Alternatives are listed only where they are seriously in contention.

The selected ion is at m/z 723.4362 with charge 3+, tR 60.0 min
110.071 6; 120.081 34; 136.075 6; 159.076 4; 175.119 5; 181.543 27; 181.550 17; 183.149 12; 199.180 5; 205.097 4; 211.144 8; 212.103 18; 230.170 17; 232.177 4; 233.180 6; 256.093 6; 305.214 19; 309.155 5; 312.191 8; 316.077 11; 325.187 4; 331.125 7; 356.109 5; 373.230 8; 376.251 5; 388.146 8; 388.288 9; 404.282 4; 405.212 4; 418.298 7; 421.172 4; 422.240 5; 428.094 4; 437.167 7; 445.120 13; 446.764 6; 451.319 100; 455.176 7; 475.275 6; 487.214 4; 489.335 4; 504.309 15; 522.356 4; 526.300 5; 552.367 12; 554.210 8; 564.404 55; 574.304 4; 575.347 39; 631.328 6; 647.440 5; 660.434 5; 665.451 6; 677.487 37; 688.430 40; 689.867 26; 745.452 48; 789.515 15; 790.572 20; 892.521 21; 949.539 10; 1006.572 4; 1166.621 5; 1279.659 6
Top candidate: (+304.21)-AGAALGFGTDNVILIK(+304.21)
Certainty: near certain, 99%
Chemical formula: C87[13C]14H168N20[15N]4O27; Theoretical neutral mass: 2167.2862 Da; Share of listed intensity explained: 57%; Bond coverage: 12 of 15; Taxon: Mus musculus; Stretches of unproven order: G2-A3, T9-N11
Marked peaks: 451.319 (y1); 564.404 (y2); 745.452 (b6); 688.430 (b5); 575.347 (b4); 677.487 (y3); 120.081 (imm F); 892.521 (b7); 790.572 (y4); 305.214 (tag ion); 504.309 (b3); 949.539 (b8); 388.146 (internal GTDN); 331.125 (internal TDN); 1279.659 (b11); 376.251 (b1); 660.434 (a5); 205.097 (internal GF); 421.172 (internal FGTD); 159.076 (internal GT)

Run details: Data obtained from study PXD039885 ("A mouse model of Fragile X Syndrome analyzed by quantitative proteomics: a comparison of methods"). Sample from Mus musculus. Experimental condition: material: cerebellum; tmt mix: wild type and Fmr1 knockout. Protease for the digest: trypsin. Run on Orbitrap Eclipse, fragmented with HCD.